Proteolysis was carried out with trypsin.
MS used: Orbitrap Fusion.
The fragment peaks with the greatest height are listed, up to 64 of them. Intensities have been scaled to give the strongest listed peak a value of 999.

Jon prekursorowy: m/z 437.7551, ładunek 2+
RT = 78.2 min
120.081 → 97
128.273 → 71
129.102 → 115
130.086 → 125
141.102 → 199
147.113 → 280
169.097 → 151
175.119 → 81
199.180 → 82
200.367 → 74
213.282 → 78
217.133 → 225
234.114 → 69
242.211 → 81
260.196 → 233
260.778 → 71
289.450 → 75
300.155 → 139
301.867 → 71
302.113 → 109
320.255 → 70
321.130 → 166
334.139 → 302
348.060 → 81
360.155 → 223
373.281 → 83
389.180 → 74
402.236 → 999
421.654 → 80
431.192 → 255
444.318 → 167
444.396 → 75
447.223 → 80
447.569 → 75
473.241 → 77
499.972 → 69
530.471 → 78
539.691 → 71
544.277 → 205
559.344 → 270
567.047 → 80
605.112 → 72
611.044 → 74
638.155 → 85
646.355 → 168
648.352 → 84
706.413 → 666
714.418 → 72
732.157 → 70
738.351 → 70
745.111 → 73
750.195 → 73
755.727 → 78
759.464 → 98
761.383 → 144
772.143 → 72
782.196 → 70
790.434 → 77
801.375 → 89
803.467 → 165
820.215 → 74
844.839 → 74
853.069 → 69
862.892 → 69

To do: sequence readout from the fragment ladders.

The precursor ion at m/z 437.7551 carries charge 2+, so its neutral mass is 873.496 Da.

y ladder from the C-terminus, baseline water + proton = 19.018:
y1 147.113: +128.095 = K
y2 260.196: +113.083 = L/I
y3 373.281: +113.085 = L/I
y4 444.318: +71.037 = A
y5 559.344: +115.026 = D
y6 706.413: +147.069 = F
y7 803.467: +97.054 = P
Gap from the last y ion to MH+: 71.04 = A

b ions read from the N-terminal end; the starting point is a proton (1.007):
b2 169.097: +168.090 = a gap (could be A + P, in either order)
b4 431.192: +262.095 = a gap (could be D + F, or M + M, in either order)

The matched peptide reads APFDAIIK and has a calculated mass of 873.496 Da. The ladders do not distinguish L from I.

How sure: very strong
Ions assigned:
F immonium	120.08
y1-H2O+	129.10
y1-NH3+	130.09
a2+	141.10
y1+	147.11
b2+	169.10
y2+	260.20
internal-DAI	300.16
internal-FDA	334.14
internal-PFD	360.16
y3+	373.28
y7++	402.24
b4+	431.19
y4+	444.32
internal-FDAI	447.22
internal-PFDAI	544.28
y5+	559.34
y6+	706.41
y7+	803.47